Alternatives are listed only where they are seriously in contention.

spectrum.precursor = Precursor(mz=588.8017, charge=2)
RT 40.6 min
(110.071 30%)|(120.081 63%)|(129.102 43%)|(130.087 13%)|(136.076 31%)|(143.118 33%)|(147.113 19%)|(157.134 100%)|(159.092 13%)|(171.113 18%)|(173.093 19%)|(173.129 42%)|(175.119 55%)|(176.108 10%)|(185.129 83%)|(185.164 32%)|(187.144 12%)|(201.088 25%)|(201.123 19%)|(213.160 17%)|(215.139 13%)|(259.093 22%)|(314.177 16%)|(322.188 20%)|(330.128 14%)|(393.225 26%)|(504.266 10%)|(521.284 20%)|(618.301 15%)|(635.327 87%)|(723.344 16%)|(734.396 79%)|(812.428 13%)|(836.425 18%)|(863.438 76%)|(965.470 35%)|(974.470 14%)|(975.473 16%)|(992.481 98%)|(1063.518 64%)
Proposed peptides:
  LAEEVNQAFR 99%
Theoretical neutral mass: 1175.5935 Da
Explained intensity: 66%
Bonds covered: 9 of 9
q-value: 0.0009
Observed mass: 1175.589 Da
Peptide ends: one end was not made by the enzyme
Residues whose order the peaks leave open: none
What each peak is:
120.081 → imm(F)
157.134 → a_2
173.093 → int AE-CO
175.119 → y_1
185.129 → b_2
201.088 → int AE
259.093 → int EE
322.188 → y_2
330.128 → int AEE
393.225 → y_3
521.284 → y_4
618.301 → y_5-NH3
635.327 → y_5
734.396 → y_6
863.438 → y_7
974.470 → y_8-H2O
975.473 → y_8-H2O isotope
992.481 → y_8
1063.518 → y_9

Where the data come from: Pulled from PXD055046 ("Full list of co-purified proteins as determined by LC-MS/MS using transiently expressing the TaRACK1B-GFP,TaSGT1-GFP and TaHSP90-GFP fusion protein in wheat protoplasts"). Species of origin: Triticum aestivum. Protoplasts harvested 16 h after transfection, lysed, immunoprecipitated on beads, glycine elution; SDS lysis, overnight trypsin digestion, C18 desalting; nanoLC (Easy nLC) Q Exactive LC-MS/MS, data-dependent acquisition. Conditions of this sample: material: protoplasts; genotype: transient expression of TaSGT1-GFP; treatment: bait TaSGT1-GFP; time: 16 h after transfection; extract: immunoprecipitation eluate. Protein digestion was performed with trypsin. The method of fragmentation was HCD.